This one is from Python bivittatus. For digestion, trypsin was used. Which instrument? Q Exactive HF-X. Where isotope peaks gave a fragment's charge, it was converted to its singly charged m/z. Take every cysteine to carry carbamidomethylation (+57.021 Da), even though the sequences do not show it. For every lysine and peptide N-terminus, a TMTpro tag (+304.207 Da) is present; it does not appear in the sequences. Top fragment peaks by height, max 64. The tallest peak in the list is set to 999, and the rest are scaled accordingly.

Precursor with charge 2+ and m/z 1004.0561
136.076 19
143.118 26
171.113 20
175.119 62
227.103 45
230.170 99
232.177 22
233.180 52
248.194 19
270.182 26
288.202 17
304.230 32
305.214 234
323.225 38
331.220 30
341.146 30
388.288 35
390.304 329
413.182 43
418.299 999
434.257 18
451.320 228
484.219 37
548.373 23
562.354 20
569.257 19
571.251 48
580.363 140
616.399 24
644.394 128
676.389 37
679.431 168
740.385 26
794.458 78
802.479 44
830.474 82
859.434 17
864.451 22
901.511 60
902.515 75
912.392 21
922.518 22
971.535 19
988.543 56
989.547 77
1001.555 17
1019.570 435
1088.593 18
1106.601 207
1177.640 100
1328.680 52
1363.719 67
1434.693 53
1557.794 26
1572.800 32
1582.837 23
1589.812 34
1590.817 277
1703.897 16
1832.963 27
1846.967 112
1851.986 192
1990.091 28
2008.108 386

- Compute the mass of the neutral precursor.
  Multiplying (m/z − 1.00728) by 2 gives a neutral mass of 2006.098 Da.

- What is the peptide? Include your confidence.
  LPEWASPQDVEK (prob. 99%)

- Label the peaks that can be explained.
  227.103,internal-PE
305.214,intact tag
341.146,internal-PQD
390.304,a1
413.182,internal-PEW
418.299,b1
451.320,y1
484.219,internal-PEWA
562.354,y2-18
569.257,internal-PQDVE
571.251,internal-PEWAS
580.363,y2
616.399,a3
644.394,b3
679.431,y3
794.458,y4
802.479,a4
830.474,b4
901.511,b5
922.518,y5
988.543,b6
1001.555,y6-18
1019.570,y6
1088.593,y7-18
1106.601,y7
1177.640,y8
1328.680,b9
1363.719,y9
1572.800,y11-17
1589.812,y11

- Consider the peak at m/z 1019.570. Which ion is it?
  It is y6 at m/z 1019.570: the last 6 residues (PQDVEK), charge 1+.

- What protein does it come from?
  Aldehyde dehydrogenase (ALDH3A2, A0A9F3QRN0), residues 78 to 89.

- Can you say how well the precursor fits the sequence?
  Calculated m/z: 1004.0558; error: +0.3 ppm.